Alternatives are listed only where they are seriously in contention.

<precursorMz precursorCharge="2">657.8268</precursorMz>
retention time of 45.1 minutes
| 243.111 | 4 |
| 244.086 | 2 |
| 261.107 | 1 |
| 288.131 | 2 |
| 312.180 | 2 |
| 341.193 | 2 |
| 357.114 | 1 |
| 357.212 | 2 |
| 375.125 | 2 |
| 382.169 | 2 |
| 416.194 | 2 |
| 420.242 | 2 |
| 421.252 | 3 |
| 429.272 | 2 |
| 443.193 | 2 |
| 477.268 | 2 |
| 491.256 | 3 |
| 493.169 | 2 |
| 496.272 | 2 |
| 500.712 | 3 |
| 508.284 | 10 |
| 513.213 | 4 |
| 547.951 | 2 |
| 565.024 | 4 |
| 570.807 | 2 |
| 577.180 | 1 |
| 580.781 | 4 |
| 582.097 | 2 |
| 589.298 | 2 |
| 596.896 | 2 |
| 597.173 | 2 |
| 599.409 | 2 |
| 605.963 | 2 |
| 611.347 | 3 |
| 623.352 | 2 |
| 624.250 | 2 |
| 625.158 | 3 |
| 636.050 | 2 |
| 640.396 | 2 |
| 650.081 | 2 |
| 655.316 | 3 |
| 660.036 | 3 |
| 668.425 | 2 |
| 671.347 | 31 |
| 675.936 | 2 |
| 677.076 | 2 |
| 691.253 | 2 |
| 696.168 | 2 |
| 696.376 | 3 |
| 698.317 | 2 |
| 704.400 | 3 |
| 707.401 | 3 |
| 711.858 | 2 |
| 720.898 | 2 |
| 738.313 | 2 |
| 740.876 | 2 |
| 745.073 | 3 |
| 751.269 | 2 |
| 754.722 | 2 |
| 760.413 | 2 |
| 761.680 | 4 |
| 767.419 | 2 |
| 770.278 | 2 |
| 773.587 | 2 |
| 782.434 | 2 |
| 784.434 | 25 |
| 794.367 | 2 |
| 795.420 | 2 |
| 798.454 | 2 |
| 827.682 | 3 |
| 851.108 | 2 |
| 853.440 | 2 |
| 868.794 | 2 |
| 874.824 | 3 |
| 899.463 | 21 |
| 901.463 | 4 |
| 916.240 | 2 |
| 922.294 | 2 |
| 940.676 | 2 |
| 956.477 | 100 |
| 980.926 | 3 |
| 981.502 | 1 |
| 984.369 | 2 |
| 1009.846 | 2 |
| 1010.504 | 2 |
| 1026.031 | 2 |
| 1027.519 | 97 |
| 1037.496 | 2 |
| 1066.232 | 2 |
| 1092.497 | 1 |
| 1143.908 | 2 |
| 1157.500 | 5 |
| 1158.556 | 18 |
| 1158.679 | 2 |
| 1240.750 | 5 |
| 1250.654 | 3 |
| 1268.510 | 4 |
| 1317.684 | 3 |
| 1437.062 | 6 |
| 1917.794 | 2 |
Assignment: GVMAGDIYSVFR, 0.99
Elemental formula: C59H91N15O17S
Mass error: -3.6 ppm
Intensity explained: 62%
Bonds covered: 8 of 11
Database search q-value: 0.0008
Precursor neutral mass: 1313.639 Da
Labelled peaks: y8 (956.477), y9 (1027.519), y5 (671.347), y6 (784.434), y7 (899.463), y10 (1158.556), y4 (508.284), b6-H2O (513.213), y3 (421.252), y4-NH3 (491.256), b3 (288.131), b5 (416.194), y9-NH3 (1010.504), internal MAGD (375.125)

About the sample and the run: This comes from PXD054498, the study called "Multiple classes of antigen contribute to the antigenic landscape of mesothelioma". The sample was prepared from Homo sapiens. The sample: material: pleural effusion cells; clinical group: epithelioid malignant pleural mesothelioma; extract: HLA class I peptides (W6/32 immunoprecipitation). No protease was added before measurement. MS/MS acquired on Bruker Daltonics timsTOF series.